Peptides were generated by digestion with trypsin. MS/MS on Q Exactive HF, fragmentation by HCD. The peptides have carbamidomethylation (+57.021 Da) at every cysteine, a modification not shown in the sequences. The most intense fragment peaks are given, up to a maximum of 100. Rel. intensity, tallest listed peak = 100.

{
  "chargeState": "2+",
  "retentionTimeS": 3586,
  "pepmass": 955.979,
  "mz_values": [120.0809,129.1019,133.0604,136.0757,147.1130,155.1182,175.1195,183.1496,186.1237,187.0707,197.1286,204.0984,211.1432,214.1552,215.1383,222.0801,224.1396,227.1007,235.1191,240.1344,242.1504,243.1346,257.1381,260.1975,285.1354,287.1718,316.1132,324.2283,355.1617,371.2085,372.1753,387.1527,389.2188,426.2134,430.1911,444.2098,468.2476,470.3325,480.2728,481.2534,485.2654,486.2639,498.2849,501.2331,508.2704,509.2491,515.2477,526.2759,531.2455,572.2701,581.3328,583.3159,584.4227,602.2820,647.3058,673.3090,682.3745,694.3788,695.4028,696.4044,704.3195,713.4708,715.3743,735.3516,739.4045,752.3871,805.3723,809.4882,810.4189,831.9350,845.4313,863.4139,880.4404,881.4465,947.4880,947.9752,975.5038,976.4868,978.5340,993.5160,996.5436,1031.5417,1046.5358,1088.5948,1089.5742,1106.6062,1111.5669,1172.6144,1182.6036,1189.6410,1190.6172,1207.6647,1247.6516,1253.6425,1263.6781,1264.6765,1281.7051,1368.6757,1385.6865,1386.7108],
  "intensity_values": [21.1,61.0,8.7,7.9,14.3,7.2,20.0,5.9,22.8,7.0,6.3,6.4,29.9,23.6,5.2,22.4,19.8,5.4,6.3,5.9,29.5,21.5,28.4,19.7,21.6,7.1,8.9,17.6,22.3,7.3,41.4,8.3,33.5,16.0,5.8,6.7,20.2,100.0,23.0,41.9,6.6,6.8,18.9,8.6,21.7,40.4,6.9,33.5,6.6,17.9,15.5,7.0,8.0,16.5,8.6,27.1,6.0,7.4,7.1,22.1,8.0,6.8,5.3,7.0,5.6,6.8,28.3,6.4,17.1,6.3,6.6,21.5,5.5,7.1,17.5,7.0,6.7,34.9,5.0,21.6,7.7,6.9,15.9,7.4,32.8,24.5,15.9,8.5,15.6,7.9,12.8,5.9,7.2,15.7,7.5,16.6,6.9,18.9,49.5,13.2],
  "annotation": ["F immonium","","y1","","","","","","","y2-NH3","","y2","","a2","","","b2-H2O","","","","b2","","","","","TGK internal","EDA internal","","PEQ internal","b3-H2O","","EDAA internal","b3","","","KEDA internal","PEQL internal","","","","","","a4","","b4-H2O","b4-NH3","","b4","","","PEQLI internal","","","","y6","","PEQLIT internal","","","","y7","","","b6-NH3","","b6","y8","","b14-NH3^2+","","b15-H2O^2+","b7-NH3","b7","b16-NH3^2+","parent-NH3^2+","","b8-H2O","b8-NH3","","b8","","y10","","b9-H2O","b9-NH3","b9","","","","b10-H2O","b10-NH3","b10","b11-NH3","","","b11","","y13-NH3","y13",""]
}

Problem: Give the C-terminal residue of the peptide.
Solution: Residue: asparagine (N).

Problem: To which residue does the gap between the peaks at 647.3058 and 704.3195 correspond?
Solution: Delta = 57.0137; match: glycine (G) (residue mass 57.0215).

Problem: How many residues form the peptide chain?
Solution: 17 residues.

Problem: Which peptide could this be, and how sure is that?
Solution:
1) QLFHPEQLITGKEDAAN, probability 0.99